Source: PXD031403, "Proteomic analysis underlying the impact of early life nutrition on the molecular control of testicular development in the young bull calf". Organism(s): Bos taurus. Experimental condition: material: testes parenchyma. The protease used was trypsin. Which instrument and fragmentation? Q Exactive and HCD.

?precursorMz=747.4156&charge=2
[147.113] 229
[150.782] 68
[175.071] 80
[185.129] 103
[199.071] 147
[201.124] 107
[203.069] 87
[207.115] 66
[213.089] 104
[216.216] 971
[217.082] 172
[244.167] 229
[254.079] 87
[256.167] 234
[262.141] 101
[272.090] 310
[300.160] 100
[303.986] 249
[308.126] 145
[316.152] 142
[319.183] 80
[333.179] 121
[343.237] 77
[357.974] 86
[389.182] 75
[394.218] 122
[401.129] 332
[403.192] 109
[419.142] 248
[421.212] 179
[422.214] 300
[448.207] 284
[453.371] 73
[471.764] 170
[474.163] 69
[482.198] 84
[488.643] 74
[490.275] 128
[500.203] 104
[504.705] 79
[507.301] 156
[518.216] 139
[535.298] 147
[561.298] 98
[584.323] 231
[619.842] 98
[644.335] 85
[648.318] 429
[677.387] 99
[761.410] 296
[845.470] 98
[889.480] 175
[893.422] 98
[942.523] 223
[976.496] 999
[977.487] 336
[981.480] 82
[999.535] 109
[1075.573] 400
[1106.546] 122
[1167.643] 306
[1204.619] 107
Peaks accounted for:
ion	m/z
y7	677.387
y9 +PA	845.470
y10 +P	942.523
y10^2	471.764
y11 +G	999.535
y13 +PA	1167.643
y13^2	584.323
y14^2 +A	619.842
b2 +AL	185.129
b3 +A	256.167
Top hit: ALAAPAGPPAPGPPGPR (0.90)
Chemical formula: C68H108N20O18; Theoretical neutral mass: 1492.8150 Da; Share of listed intensity explained: 15%; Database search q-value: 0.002; Source protein: non-specific serine/threonine protein kinase (PAK4, A0AAF6DLY7); Position in protein: 308-324; Taxon: Bos taurus; Residues whose order the peaks leave open: A1-L2, P5-A6, P9-A10, P11-R17
Likely also present: DSSEVSQLSIDADK/2 at m/z 747.35, with y1 147.113, b2 203.069, y2 262.141, y3 333.179, b4 419.142, y4 448.207, b5 518.216, y7 761.410, y9 976.496, y10 1075.573, y11 1204.619